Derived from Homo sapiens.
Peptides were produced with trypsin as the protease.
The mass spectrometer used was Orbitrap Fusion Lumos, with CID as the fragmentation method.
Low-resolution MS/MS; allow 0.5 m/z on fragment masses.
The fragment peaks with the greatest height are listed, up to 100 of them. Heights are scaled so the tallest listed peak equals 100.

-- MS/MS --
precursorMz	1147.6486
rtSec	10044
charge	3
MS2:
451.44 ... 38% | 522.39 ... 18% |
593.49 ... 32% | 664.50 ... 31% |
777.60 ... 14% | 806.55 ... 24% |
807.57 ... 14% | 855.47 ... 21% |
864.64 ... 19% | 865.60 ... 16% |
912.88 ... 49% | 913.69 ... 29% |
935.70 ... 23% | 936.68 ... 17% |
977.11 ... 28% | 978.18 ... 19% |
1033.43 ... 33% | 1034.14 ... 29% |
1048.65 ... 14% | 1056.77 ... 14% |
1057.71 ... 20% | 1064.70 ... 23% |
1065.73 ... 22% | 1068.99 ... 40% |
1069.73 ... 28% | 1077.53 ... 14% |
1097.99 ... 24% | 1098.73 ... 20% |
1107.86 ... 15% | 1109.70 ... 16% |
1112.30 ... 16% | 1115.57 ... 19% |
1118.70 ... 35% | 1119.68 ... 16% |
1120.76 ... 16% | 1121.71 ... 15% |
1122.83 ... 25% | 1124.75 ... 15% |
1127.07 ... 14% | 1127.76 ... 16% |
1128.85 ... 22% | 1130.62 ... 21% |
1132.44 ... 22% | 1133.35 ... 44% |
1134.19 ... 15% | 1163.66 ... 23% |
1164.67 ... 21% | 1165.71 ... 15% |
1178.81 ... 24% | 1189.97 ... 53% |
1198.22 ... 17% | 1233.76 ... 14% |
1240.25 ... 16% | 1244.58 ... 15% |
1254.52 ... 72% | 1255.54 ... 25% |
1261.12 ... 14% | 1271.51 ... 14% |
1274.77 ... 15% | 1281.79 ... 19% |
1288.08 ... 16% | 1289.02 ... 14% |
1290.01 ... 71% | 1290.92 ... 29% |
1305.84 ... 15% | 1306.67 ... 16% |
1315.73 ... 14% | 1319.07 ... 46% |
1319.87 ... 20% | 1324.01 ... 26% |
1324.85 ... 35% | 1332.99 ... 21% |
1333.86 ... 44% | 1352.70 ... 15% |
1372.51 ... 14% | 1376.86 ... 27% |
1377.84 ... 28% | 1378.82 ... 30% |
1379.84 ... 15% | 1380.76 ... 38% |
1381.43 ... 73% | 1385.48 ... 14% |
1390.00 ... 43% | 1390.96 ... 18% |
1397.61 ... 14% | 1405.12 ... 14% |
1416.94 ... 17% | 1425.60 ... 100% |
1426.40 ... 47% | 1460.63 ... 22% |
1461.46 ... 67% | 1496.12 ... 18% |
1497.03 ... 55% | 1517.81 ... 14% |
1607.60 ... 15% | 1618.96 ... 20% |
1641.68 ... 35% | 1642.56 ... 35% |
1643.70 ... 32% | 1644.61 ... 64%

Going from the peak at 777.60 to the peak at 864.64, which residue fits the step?
The difference is 87.04, which corresponds to serine (S), residue mass 87.03.

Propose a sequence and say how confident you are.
{"(+304.21)-SLEGDLEDLK(+304.21)DQIAQLEASLAAAK(+304.21)": 0.99}

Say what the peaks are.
[(451.44, "y1"), (522.39, "y2"), (593.49, "y3"), (664.50, "y4"), (777.60, "y5"), (864.64, "y6"), (935.70, "y7"), (1064.70, "y8"), (1305.84, "y10"), (1376.86, "y11"), (806.55, "b5"), (1048.65, "b7"), (1163.66, "b8"), (912.88, "b11(2+)"), (1033.43, "b13(2+)"), (1068.99, "b14(2+)"), (1332.99, "b19(2+)"), (1496.12, "b23(2+)"), (807.57, "b5 iso1"), (936.68, "y7 iso1"), (1164.67, "b8 iso1"), (1377.84, "y11 iso1")]

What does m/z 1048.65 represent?
Peak at m/z 1048.65, assigned b7: the first 7 residues (SLEGDLE), charge 1+.